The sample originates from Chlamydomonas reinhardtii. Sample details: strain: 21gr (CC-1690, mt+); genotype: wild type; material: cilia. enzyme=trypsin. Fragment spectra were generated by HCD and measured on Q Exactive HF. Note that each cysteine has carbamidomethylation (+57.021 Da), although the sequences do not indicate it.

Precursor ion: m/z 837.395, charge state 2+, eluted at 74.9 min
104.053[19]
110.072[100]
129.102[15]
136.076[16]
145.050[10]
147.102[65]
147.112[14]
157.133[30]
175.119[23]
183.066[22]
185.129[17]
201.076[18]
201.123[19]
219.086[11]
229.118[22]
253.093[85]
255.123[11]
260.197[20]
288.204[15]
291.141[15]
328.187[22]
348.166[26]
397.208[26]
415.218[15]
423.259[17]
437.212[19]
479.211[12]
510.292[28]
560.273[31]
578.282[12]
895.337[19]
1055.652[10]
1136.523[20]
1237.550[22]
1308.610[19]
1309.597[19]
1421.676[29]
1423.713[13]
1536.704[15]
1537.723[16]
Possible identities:
#1 HDLATGDTESVMELR, probability 99%
Chemical formula: C68H112N20O27S
Calculated monoisotopic mass: 1672.7726 Da
Share of listed intensity explained: 51%
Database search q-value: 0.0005
Order taken from the database: G6-E13
Peak annotations: 110.072 [imm. H] | 253.093 [b2] | 157.133 [internal LA-CO] | 1421.676 [y13] | 348.166 [b3-H2O] | 175.119 [y1] | 229.118 [internal DL] | 1237.550 [y11] | 1136.523 [y10] | 201.123 [internal DL-CO] | 1308.610 [y12] | 437.212 [b4] | 104.053 [imm. M] | 185.129 [internal LA] | 1536.704 [y14] | 288.204 [y2]